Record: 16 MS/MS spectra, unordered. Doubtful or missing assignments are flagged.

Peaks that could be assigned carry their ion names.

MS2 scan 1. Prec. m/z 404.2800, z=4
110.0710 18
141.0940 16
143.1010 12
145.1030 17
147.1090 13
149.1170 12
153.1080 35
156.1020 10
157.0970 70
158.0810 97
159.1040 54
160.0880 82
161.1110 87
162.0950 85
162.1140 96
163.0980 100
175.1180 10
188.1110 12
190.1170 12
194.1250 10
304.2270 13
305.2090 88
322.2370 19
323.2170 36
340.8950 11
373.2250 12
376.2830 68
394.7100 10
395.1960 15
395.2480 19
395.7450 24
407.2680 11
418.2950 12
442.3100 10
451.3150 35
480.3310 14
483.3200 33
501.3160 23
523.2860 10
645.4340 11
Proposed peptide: not identified

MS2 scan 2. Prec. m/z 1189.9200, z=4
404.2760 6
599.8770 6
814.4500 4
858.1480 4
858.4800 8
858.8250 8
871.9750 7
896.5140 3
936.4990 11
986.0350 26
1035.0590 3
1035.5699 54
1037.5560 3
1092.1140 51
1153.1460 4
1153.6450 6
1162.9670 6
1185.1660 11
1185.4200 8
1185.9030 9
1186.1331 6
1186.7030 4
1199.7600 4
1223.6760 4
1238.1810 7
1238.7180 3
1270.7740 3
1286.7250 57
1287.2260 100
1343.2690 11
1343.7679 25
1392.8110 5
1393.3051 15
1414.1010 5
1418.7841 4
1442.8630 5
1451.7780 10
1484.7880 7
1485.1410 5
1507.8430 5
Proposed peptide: no peptide assigned

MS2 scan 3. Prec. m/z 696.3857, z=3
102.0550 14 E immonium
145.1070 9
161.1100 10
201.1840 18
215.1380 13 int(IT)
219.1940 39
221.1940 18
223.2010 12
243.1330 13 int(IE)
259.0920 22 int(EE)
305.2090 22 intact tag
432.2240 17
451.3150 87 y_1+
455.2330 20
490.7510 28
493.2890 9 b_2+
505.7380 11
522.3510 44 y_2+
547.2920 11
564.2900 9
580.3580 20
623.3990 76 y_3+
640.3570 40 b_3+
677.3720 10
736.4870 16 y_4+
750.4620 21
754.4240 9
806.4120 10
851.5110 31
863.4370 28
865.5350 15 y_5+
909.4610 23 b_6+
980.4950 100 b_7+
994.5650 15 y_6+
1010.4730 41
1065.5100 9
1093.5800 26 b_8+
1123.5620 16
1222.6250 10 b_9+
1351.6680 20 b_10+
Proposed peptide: (+304.21)-STFPDGAIEEITAK(+304.21)
Chance of being right: 0.99

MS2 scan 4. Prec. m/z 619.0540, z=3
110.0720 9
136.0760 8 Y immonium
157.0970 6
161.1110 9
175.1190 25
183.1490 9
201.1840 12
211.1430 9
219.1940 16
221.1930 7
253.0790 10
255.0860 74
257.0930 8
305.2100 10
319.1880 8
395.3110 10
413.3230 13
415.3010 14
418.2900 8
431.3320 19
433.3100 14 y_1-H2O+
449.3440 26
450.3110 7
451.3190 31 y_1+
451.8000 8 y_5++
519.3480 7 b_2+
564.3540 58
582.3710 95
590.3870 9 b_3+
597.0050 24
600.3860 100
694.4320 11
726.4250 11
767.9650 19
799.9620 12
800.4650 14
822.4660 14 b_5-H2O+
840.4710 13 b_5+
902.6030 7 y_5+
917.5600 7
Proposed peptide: (+304.21)-TLAYSLPLLQK(+304.21)
Chance of being right: 0.70

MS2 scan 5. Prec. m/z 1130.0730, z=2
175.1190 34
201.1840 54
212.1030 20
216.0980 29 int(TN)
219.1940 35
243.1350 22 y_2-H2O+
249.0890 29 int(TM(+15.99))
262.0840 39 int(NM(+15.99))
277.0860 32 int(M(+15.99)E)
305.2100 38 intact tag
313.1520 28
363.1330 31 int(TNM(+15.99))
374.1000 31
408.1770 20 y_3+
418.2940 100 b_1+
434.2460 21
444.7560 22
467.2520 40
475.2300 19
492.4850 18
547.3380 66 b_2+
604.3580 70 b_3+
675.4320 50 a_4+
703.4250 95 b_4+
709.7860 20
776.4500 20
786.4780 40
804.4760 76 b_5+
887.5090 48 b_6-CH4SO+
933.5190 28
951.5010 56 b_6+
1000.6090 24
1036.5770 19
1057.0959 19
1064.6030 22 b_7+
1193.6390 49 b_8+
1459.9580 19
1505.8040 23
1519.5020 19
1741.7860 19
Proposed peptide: (+304.21)-IEGVTM(+15.99)IETQTITNM(+15.99)EI
Chance of being right: 0.98

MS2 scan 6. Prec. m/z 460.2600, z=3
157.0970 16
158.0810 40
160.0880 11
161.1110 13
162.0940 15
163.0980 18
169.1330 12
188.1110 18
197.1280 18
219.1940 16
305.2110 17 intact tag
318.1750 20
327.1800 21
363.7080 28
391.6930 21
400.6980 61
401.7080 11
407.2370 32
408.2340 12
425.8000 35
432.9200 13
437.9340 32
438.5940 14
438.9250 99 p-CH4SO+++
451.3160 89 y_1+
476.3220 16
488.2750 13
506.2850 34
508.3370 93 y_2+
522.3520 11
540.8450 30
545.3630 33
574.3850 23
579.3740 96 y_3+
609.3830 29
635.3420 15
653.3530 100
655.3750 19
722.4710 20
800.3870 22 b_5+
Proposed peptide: (+304.21)-M(+15.99)GYGAAGK(+304.21)
Chance of being right: 0.35

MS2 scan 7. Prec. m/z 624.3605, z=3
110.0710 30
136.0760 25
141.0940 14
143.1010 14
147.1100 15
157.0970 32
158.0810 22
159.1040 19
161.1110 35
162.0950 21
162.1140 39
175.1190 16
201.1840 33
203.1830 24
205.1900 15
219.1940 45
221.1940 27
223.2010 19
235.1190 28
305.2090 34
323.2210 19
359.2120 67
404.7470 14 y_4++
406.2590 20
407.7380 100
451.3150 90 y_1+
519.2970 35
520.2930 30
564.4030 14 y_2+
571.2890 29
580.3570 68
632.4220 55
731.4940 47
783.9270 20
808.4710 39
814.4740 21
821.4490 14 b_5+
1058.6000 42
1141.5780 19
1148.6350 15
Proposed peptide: (+304.21)-M(+15.99)AQAVIEPM(+15.99)IK(+304.21)
Chance of being right: 0.25

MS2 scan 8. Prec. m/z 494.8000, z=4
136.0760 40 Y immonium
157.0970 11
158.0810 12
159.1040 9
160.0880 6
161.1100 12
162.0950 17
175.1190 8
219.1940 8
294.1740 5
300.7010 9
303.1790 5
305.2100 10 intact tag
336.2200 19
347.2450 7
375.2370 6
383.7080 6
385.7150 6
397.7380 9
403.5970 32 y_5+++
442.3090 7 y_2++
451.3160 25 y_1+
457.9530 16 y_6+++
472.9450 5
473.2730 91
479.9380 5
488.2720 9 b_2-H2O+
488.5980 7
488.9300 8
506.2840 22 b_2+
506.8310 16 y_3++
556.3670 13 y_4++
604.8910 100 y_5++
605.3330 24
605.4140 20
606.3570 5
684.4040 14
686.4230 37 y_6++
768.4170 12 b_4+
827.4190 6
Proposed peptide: (+304.21)-NSVYPVEK(+304.21)K(+304.21)
Chance of being right: 0.98

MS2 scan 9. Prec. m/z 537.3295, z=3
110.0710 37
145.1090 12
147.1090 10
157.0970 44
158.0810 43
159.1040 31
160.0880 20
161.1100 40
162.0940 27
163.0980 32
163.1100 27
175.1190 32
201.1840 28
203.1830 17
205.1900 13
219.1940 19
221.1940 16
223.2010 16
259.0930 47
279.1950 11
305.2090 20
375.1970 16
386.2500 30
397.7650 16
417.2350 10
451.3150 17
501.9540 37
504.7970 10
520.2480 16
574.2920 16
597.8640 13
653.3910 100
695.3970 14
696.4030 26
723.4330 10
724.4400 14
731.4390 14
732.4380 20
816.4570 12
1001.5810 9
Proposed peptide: no confident match

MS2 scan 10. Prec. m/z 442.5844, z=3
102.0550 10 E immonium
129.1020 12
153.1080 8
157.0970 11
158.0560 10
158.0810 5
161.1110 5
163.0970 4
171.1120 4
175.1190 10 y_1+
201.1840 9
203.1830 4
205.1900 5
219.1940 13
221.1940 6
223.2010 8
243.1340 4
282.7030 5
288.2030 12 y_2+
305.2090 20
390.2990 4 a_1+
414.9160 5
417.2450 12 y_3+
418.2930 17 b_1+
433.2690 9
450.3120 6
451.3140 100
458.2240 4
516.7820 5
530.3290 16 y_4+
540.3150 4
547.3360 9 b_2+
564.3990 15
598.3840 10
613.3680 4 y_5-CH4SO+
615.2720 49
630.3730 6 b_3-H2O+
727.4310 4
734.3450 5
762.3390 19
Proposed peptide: (+304.21)-LETM(+15.99)IEIR via the M+1 peak
Chance of being right: 0.85

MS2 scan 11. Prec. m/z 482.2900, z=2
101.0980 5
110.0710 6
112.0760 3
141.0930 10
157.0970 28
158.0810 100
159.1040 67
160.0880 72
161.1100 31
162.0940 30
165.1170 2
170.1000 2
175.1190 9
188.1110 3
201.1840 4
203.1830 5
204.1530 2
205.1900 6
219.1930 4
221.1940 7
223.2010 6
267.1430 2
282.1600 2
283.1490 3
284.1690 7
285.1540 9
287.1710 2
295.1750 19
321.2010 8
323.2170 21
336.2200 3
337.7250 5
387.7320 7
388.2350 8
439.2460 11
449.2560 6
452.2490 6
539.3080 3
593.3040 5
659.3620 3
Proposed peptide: not identified

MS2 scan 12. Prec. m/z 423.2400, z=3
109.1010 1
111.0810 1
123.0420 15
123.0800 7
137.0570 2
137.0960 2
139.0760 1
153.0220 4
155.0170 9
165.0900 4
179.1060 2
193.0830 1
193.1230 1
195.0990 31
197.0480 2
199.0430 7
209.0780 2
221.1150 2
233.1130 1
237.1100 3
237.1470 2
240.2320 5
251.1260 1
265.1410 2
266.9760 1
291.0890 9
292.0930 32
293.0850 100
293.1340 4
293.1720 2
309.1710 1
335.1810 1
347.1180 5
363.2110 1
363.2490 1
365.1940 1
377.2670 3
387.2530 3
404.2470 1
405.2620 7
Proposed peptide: unknown

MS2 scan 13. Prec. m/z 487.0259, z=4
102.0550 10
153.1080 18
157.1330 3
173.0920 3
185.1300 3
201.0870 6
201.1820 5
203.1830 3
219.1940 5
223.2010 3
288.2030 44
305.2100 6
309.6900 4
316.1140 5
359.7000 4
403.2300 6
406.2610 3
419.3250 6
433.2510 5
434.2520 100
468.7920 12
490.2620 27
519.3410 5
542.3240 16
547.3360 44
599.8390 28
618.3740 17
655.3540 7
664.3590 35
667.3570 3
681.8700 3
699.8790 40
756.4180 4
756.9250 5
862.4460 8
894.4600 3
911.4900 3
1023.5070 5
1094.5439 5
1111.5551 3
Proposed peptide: unidentified

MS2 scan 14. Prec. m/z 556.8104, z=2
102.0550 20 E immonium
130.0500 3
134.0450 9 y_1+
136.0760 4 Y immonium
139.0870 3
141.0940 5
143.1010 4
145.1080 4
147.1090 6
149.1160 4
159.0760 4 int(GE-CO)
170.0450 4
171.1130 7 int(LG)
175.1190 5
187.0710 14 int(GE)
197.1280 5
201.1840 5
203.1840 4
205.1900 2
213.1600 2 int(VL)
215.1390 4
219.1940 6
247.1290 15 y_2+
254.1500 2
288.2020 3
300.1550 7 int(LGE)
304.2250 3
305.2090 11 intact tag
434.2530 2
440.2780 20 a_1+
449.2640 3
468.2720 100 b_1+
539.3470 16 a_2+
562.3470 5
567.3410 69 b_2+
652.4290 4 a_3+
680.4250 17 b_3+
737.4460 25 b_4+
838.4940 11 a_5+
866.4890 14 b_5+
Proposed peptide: (+304.21)-YVLGEID
Chance of being right: 0.80

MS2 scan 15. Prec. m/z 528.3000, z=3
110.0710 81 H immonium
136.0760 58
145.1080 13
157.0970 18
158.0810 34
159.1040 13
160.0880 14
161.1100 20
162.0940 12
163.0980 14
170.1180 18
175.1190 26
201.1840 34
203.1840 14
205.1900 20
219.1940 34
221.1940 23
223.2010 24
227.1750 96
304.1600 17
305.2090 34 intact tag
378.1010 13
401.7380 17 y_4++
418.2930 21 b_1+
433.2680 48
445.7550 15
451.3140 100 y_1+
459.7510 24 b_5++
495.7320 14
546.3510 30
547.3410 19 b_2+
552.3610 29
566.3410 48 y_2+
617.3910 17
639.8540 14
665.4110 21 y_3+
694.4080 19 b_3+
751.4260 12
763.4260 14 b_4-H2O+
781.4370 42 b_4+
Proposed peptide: (+304.21)-LEFSHVDK(+304.21)
Chance of being right: 0.90

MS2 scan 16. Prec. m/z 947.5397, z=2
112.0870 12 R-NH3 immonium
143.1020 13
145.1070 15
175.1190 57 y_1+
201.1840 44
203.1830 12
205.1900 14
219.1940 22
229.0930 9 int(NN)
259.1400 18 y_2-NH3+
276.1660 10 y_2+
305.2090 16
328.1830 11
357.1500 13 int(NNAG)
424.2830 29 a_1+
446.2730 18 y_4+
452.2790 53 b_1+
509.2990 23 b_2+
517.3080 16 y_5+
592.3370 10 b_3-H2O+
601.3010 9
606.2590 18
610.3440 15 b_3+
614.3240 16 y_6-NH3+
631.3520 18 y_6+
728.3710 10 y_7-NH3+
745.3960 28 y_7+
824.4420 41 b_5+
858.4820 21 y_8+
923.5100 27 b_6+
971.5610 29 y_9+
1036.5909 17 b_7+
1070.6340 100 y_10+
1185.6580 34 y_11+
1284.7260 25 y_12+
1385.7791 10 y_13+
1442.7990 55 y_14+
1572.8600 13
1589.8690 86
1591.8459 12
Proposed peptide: (+304.21)-FGTVDVLINNAGITR
Chance of being right: 0.99

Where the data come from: The sample was taken from Phaeodactylum tricornutum. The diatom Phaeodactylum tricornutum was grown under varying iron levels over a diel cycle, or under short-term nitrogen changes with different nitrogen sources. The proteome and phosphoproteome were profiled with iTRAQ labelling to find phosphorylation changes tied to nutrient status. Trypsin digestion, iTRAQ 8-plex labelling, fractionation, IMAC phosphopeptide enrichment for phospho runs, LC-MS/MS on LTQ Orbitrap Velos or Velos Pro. Protease: trypsin. Tandem mass spectra were obtained on LTQ Orbitrap Velos.